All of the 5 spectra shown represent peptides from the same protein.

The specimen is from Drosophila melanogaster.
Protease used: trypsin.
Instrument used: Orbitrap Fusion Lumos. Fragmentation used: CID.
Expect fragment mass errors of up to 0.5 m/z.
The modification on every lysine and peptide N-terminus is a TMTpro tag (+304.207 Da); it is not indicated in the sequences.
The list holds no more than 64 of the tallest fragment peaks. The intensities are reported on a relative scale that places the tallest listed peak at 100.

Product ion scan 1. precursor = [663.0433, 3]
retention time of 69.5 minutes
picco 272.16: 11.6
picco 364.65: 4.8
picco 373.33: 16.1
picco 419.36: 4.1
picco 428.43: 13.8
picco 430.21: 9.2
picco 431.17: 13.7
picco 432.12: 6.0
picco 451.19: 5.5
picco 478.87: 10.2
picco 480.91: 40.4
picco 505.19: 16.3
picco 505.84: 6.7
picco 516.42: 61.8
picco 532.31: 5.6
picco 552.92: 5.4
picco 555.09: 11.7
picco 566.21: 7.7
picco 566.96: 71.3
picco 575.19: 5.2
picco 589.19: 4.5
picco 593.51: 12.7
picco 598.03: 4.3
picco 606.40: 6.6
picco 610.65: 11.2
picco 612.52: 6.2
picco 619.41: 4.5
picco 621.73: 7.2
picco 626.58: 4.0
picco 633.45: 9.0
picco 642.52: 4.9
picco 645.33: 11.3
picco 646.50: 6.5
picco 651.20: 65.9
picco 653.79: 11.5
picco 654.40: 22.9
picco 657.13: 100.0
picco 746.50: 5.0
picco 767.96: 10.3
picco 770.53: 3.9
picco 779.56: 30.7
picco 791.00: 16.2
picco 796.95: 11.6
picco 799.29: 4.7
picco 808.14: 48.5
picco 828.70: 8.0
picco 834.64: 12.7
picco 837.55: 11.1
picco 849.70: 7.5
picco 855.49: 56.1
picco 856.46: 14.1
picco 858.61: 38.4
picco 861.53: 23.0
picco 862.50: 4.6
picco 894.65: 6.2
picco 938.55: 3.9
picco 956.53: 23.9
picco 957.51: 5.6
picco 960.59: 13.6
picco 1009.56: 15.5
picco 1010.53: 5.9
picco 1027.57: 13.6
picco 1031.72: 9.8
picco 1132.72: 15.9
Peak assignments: 272.16: y2, 373.33: y3, 419.36: y8-H2O^2, 428.43: y8^2, 430.21: y4, 478.87: y9^2, 480.91: b6^2, 516.42: b7^2, 532.31: b2, 566.96: b8^2, 606.40: b9-H2O^2, 633.45: b3, 746.50: b4, 770.53: b12-H2O^2, 779.56: b12^2, 808.14: b13^2, 855.49: y8, 856.46: y8 M+1, 858.61: b14^2, 861.53: b5, 862.50: b5 M+1, 938.55: y9-H2O, 956.53: y9, 957.51: y9 M+1, 960.59: b6, 1009.56: y10-H2O, 1027.57: y10, 1031.72: b7, 1132.72: b8
Suggested sequence: QVTLDVATPTNLGTPR
Confidence: high, 99%

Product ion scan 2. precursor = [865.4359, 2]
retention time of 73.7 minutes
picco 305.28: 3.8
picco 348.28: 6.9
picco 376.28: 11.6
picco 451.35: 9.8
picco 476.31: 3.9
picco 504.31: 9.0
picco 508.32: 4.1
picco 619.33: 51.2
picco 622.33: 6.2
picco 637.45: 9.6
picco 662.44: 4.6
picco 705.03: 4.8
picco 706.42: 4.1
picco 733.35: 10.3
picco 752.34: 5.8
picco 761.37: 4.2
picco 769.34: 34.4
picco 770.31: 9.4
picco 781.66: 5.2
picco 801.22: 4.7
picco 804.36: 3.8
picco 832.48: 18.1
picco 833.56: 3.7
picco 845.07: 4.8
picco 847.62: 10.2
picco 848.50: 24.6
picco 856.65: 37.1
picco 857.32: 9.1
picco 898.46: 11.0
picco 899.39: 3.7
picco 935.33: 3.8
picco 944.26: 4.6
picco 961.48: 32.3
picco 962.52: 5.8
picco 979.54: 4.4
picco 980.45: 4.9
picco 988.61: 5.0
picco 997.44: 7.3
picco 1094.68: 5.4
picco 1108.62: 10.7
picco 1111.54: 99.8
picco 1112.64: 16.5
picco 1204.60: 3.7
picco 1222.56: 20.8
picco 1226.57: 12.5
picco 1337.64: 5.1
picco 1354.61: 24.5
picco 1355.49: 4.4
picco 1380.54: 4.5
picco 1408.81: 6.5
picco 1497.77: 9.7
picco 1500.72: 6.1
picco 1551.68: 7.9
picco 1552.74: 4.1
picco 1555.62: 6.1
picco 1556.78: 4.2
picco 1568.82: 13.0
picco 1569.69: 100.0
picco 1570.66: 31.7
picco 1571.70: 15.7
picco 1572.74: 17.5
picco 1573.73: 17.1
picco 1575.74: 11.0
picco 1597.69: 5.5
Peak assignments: 305.28: y2-NH3, 348.28: a1, 376.28: b1, 476.31: a2, 504.31: b2, 508.32: y3, 619.33: b3, 622.33: y4, 733.35: b4, 752.34: y5-NH3, 769.34: y5, 770.31: y5 M+1, 804.36: a5, 832.48: b5, 833.56: b5 M+1, 856.65: p-H2O^2, 898.46: y6, 899.39: y6 M+1, 961.48: b6, 962.52: b6 M+1, 979.54: y7-H2O, 980.45: y7-NH3, 997.44: y7, 1108.62: b7, 1111.54: y8, 1112.64: y8 M+1, 1204.60: b8-H2O, 1222.56: b8, 1226.57: y9, 1337.64: y10-NH3, 1354.61: y10, 1355.49: y10 M+1, 1408.81: b9, 1555.62: b10, 1556.78: b10 M+1
Suggested sequence: AQDNVEFNWFR
Confidence: high, 99%

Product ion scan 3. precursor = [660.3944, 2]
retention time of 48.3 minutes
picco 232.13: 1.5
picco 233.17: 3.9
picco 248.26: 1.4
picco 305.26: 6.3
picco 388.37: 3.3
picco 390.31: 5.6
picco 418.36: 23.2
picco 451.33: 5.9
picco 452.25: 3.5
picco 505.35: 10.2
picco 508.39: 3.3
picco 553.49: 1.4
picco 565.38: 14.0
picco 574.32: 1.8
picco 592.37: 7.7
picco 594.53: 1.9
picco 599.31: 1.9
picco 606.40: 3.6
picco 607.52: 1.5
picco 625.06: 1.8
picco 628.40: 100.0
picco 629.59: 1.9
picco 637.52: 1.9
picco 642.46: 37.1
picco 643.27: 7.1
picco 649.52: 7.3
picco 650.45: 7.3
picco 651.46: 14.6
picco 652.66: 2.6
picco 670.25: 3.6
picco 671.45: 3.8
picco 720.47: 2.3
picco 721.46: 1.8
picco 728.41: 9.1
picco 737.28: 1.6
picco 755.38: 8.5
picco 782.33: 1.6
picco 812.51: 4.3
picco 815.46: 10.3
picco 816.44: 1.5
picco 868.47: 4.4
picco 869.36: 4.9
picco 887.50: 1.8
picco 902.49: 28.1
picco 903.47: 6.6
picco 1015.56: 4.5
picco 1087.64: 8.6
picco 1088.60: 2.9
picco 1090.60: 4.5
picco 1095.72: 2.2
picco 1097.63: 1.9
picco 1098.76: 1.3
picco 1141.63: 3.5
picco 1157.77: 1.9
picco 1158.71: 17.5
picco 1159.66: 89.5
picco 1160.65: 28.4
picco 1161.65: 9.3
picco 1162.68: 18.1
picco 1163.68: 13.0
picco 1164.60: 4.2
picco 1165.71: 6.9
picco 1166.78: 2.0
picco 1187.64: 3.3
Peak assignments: 390.31: a1, 418.36: b1, 451.33: y1, 505.35: b2, 508.39: y2, 565.38: y3, 574.32: b3-H2O, 592.37: b3, 651.46: p-H2O^2, 728.41: y4, 755.38: b4, 812.51: b5, 815.46: y5, 816.44: y5 M+1, 869.36: b6, 902.49: y6, 903.47: y6 M+1
Suggested sequence: LSSYGGK
Confidence: high, 99%

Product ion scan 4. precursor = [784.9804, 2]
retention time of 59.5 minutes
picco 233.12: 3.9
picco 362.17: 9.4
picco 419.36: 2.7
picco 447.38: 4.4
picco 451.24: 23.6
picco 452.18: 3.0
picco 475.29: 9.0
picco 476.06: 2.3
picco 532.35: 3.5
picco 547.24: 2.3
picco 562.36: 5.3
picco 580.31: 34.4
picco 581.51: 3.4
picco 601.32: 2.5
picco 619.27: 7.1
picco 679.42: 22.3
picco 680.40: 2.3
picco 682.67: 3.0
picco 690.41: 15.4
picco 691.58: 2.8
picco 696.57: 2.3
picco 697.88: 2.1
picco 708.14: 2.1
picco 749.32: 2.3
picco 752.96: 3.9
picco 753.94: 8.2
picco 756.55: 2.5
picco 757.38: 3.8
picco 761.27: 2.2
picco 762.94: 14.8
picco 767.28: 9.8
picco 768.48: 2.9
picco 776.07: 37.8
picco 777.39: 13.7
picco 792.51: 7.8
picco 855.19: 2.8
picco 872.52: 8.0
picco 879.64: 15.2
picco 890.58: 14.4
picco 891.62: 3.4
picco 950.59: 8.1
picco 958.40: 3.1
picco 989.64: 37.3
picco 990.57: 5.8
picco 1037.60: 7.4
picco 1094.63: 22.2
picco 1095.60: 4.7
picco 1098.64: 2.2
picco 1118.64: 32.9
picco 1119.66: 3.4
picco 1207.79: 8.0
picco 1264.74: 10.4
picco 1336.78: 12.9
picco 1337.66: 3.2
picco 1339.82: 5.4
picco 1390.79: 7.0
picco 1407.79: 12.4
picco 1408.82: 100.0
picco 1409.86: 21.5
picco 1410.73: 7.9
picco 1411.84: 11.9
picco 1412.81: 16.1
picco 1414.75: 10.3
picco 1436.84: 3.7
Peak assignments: 362.17: b1, 447.38: a2, 451.24: y1, 452.18: y1 M+1, 475.29: b2, 532.35: b3, 562.36: y2-H2O, 580.31: y2, 581.51: y2 M+1, 601.32: b4-H2O, 619.27: b4, 679.42: y3, 680.40: y3 M+1, 690.41: b5, 691.58: b5 M+1, 776.07: p-H2O^2, 777.39: b6, 792.51: y4, 872.52: b7-H2O, 879.64: y5, 890.58: b7, 891.62: b7 M+1, 950.59: y6, 989.64: b8, 990.57: b8 M+1, 1037.60: y7, 1094.63: y8, 1095.60: y8 M+1, 1118.64: b9, 1119.66: b9 M+1, 1207.79: y9
Suggested sequence: GLGSASLVEK
Confidence: high, 99%

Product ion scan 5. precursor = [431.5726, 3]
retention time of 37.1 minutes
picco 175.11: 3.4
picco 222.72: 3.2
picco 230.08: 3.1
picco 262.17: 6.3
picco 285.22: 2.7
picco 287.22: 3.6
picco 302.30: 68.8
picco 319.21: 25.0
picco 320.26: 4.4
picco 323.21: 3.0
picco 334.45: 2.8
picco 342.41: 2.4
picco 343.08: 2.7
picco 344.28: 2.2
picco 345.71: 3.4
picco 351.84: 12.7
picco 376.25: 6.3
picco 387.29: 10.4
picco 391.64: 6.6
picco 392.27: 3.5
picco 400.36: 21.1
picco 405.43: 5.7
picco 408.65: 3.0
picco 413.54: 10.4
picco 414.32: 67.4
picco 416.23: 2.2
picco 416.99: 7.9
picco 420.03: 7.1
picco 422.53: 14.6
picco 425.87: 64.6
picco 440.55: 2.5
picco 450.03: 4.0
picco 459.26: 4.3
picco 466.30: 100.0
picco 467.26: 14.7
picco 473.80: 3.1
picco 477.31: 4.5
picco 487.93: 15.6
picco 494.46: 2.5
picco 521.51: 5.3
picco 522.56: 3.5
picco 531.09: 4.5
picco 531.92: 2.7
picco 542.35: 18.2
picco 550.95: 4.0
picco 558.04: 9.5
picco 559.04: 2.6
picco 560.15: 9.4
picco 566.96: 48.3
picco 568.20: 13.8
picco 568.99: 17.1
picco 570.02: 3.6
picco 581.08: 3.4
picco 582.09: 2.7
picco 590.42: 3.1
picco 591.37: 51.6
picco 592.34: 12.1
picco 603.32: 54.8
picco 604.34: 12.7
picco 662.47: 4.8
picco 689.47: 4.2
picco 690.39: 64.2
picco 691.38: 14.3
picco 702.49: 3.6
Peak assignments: 175.11: y1, 302.30: y5^2, 319.21: y3, 351.84: y6^2, 376.25: b1, 414.32: b5^2, 425.87: p-H2O^3, 466.30: y4, 467.26: y4 M+1, 477.31: b2, 487.93: b6^2, 560.15: b8^2, 591.37: b3, 592.34: b3 M+1, 603.32: y5, 604.34: y5 M+1, 690.39: b4, 691.38: b4 M+1
Suggested sequence: ATNVHFSGR
Confidence: high, 99%

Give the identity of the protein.
Terribly reduced optic lobes, isoform BD (trol, A0ACD4DAU3).